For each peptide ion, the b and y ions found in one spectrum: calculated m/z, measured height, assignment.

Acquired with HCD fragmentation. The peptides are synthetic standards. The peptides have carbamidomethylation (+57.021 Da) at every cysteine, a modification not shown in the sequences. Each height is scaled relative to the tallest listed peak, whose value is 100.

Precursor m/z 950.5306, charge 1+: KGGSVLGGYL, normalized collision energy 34
429.246 : 100 "b5"
542.330 : 98 "b6"
819.436 : 55 "b9"
656.373 : 39 "b8"
599.351 : 38 "b7"
330.177 : 27 "b4"
243.145 : 20 "b3"
522.292 : 16 "y5"
295.165 : 10 "y2"
186.124 : 8 "b2"
409.208 : 7 "y4"
822.436 : 5 "y9"
621.361 : 4 "y6"
352.187 : 2 "y3"

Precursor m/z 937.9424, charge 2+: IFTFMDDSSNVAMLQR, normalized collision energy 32
1235.568 : 100 "y11"
1366.609 : 81 "y12"
261.160 : 36 "b2"
1614.725 : 34 "y14"
1513.677 : 32 "y13"
175.119 : 31 "y1"
362.207 : 26 "b3"
618.339 : 16 "y5"
1120.542 : 10 "y10"
1005.515 : 8 "y9"
547.302 : 7 "y4"
918.483 : 7 "y8"
717.408 : 6 "y6"

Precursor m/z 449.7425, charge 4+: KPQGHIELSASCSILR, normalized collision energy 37
175.119 : 100 "y1"
488.319 : 96 "y4"
288.203 : 74 "y2"
395.714 : 64 "b7²⁺"
548.294 : 52 "b5"
401.287 : 40 "y3"
495.772 : 26 "b9²⁺"
452.256 : 22 "b8²⁺"
790.421 : 18 "b7"
661.378 : 17 "b6"
648.350 : 16 "y5"
331.193 : 10 "b6²⁺"